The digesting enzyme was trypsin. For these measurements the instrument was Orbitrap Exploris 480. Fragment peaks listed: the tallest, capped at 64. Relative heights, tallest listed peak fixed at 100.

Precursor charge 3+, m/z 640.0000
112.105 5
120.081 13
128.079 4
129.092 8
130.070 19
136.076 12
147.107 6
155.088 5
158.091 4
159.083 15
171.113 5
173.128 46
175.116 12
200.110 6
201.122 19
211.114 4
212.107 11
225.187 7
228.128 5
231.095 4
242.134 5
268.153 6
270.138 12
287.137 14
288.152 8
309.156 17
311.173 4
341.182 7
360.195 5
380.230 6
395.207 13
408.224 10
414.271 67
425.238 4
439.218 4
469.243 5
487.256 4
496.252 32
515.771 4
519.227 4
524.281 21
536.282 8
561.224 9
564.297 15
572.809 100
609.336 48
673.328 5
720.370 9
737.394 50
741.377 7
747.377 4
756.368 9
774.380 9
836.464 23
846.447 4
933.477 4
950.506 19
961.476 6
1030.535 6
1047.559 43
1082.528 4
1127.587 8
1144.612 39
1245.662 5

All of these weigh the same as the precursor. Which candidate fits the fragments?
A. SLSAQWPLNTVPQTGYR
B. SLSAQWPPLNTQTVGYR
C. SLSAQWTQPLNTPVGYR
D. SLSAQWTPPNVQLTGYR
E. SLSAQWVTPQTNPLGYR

Answer D: SLSAQWTPPNVQLTGYR. Matched b and y fragment ions: 8 for A, 7 for B, 10 for C, 18 for D and 8 for E.

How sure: almost certain, 99%
Labelled peaks:
175.116: y1
395.207: y3
496.252: y4
609.336: y5
737.394: y6
836.464: y7
950.506: y8
1047.559: y9
524.281: y9(2+)
1144.612: y10
572.809: y10(2+)
1245.662: y11
201.122: b2
288.152: b3
487.256: b5
673.328: b6
774.380: b7
1082.528: b10
158.091: y1-NH3
720.370: y6-NH3
360.195: y6-H2O(2+)
933.477: y8-NH3
1030.535: y9-NH3
515.771: y9-NH3(2+)
1127.587: y10-NH3
564.297: y10-NH3(2+)
341.182: b4-H2O
469.243: b5-H2O
756.368: b7-H2O
173.128: a2
287.137: internal SAQ
309.156: internal PPN
311.173: internal PNV
408.224: internal PPNV
536.282: internal PPNVQ
136.076: imm Y